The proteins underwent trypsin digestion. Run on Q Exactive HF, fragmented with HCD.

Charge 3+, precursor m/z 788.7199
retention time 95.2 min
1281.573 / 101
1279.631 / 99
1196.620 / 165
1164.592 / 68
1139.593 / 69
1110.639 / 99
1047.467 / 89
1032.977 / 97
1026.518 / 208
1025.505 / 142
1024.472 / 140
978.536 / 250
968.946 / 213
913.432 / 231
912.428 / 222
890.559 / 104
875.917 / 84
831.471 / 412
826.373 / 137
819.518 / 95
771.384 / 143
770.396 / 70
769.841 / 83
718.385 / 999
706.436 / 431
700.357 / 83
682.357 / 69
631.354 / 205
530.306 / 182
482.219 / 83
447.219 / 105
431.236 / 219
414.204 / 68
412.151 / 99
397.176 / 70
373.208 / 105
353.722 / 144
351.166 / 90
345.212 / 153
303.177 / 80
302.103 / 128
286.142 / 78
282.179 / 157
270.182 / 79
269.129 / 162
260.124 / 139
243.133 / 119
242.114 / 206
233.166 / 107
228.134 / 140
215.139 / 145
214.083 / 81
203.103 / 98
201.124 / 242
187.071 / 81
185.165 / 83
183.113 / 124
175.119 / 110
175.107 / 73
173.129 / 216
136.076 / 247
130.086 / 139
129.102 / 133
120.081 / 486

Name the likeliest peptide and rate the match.
VTVQGEVIEQSFGEEHLC[Carbamidomethyl]FR
Conf.: fairly high
Alternative assignments: n/a

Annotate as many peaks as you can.
175.119 y1, 482.219 y3, 1047.467 y8, 1281.573 y10, 769.841 y12 2+, 826.373 y13 2+, 875.917 y14 2+, 968.946 y16 2+, 1032.977 y17 2+, 201.124 b2, 1024.472 y17-NH3 2+, 183.113 b2-H2O, 282.179 b3-H2O, 173.129 a2, 286.142 int. GEV, 120.081 F immonium